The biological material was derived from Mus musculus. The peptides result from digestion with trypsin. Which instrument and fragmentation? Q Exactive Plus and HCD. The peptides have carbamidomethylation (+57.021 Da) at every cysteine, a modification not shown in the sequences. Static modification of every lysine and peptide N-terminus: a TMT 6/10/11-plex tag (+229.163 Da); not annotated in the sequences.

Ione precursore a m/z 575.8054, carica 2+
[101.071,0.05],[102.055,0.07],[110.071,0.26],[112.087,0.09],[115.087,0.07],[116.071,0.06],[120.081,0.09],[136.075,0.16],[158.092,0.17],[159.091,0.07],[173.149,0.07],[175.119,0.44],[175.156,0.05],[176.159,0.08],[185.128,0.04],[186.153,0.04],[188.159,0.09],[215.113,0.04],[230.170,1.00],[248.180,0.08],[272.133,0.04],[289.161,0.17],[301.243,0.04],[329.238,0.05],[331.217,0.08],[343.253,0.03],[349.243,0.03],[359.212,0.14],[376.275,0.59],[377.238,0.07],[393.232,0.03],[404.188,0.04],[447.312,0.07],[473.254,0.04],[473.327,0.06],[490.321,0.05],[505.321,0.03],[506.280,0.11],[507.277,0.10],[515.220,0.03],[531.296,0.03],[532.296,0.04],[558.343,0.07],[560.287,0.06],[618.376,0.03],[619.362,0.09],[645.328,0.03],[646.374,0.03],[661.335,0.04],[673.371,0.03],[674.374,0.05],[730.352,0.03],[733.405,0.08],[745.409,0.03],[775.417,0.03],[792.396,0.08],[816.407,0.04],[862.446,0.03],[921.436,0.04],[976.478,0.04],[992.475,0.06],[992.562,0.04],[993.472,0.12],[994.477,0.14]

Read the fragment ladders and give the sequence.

Given a precursor m/z of 575.8054 and a charge of 2+, the neutral mass equals 1149.596 Da.

y series read C-terminus first; origin at water plus a proton (19.018):
y1 175.119: +156.101 = R
y ion 289.161: +114.042 = a mass that would fit N, or G + G
y ion 645.328: +356.167 = a gap, not read here
y ion 792.396: +147.068 = F
Taking the last y ion from MH+ leaves 358.21 = E with the terminal +229.16

b series, reading in from the N-terminus, initial value a proton (1.007):
b1 359.212: +358.205 = E with the terminal +229.16
b2 506.280: +147.068 = F
b3 619.362: +113.082 = L/I
b4 733.405: +114.043 = N
b5 862.446: +129.041 = E
Going from the last b ion to the whole peptide (MH+ minus water): 270.15 = perhaps N + R (order unknown)

Result: EFLNE<114.042>R, incomplete where a mass is shown. I and L are not distinguished.

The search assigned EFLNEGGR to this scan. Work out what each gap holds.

- GG: calculated 114.043, observed 114.042
The whole peptide comes to 1149.598 Da, against 1149.596 measured.

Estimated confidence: 0.99
Ion assignments: y1 175.119, y3 289.161, y6 645.328, y7 792.396, b1 359.212, b2 506.280, b3 619.362, b4 733.405, b5 862.446, y1-NH3 158.092, y2-NH3 215.113, y3-NH3 272.133, y5-NH3 515.220, a1 331.217, imm(E) 102.055, imm(R-NH3) 112.087, imm(F) 120.081, whole tag 230.170